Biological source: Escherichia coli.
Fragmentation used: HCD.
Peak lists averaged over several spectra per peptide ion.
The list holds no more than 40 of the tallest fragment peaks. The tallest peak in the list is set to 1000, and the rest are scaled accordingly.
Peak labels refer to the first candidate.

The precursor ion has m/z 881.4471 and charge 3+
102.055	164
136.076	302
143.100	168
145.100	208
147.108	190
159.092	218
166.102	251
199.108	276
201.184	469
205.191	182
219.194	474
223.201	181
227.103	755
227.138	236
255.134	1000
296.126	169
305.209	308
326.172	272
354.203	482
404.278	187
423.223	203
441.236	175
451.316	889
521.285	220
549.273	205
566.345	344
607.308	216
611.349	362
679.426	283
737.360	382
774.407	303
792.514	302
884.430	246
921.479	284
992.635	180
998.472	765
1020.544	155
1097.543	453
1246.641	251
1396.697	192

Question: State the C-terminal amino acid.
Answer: K, that is, lysine.

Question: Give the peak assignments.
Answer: y1 = 451.316 | y2 = 611.349 | y3 = 774.407 | y4 = 921.479 | y5 = 1020.544 | y7 = 1246.641 | b2 = 521.285 | b4 = 737.360 | b5 = 884.430 | b6 = 998.472 | b7 = 1097.543 | b10 = 1396.697 | int. PEV = 326.172 | E immonium = 102.055 | Y immonium = 136.076 | cleaved tag = 305.209

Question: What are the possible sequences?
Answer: [iTRAQ8plex]-TDSEFNVIGEPEVFYC[Carbamidomethyl]K[iTRAQ8plex]
Estimated confidence: very high, 99%
Other contenders: none

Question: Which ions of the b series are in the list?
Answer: b2, b4, b5, b6, b7 and b10.

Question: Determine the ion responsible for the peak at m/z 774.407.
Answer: The peak at m/z 774.407 is y3: the last 3 residues (YCK), charge 1+.